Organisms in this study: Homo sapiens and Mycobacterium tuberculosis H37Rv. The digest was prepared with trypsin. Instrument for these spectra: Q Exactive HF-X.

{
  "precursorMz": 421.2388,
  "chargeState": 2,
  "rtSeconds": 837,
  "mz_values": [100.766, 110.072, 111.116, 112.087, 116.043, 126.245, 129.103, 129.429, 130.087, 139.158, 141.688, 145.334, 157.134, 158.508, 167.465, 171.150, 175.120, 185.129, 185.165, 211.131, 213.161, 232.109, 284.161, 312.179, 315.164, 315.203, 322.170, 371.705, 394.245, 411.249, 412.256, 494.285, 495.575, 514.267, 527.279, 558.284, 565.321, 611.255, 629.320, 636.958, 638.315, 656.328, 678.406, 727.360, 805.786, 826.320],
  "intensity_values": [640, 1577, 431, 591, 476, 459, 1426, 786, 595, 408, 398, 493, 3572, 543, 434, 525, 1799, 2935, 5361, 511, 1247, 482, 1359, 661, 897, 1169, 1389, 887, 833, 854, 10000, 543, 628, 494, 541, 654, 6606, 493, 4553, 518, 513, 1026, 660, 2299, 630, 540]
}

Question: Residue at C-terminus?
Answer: R = arginine.

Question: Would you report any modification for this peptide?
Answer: Yes, modified as follows: oxidation on M4.

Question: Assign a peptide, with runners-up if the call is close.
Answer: VIAM[Oxidation]VHR
Posterior probability: 99%

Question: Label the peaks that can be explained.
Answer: {"imm H": 110.072, "imm R-NH3": 112.087, "y1": 175.120, "a2": 185.165, "b2": 213.161, "y2": 312.179, "y5^2": 315.164, "y6^2": 371.705, "y3": 411.249, "y4-CH4SO": 494.285, "y4": 558.284, "y5-CH4SO": 565.321, "y5": 629.320, "y6-CH4SO": 678.406}

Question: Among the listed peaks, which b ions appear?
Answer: b2.